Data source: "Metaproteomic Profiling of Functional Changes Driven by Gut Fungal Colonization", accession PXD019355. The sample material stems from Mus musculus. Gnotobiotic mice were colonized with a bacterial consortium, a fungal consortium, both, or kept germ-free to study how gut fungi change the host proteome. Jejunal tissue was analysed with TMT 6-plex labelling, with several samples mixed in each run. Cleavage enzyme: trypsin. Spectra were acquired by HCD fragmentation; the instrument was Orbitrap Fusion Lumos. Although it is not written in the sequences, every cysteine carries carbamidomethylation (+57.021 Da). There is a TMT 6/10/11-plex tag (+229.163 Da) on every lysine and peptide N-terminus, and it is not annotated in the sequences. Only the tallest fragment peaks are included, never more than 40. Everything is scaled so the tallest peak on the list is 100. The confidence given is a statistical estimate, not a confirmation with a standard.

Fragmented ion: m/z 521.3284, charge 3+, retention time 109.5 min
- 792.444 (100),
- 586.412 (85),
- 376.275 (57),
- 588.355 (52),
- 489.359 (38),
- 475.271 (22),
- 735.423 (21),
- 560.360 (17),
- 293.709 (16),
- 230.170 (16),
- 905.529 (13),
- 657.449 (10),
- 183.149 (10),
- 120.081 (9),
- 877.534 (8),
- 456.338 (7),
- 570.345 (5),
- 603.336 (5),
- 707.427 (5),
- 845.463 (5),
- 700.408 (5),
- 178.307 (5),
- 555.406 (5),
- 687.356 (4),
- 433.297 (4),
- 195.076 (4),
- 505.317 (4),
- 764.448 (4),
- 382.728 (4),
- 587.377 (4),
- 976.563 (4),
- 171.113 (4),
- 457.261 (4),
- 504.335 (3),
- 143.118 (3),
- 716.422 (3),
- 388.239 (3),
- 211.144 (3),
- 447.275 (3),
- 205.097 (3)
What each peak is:
  376.275 y1
  489.359 y2
  586.412 y3
  293.709 y3(2+)
  657.449 y4
  388.239 b2
  475.271 b3
  588.355 b4
  735.423 b5
  792.444 b6
  905.529 b7
  976.563 b8
  457.261 b3-H2O
  570.345 b4-H2O
  447.275 a3
  560.360 a4
  707.427 a5
  764.448 a6
  877.534 a7
  143.118 int(GL-CO)
  171.113 int(GL)
  183.149 int(PL-CO)
  205.097 int(FG)
  211.144 int(PL)
  120.081 immonium F
  230.170 whole tag
Putative peptide: GTSIFGLAPLK
Probability: 0.99
Runners-up: nothing close
Formula: C68[13C]8H126N14[15N]2O18 | Calculated mass: 1560.9645 Da | Precursor error: -0.7 ppm | Bonds covered: 9 of 10 | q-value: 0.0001 | Source protein: Alkaline phosphatase (Alpi, F8VPQ6) | Residues: 391-401 | Taxon: Mus musculus | Neutral mass: 1560.963 Da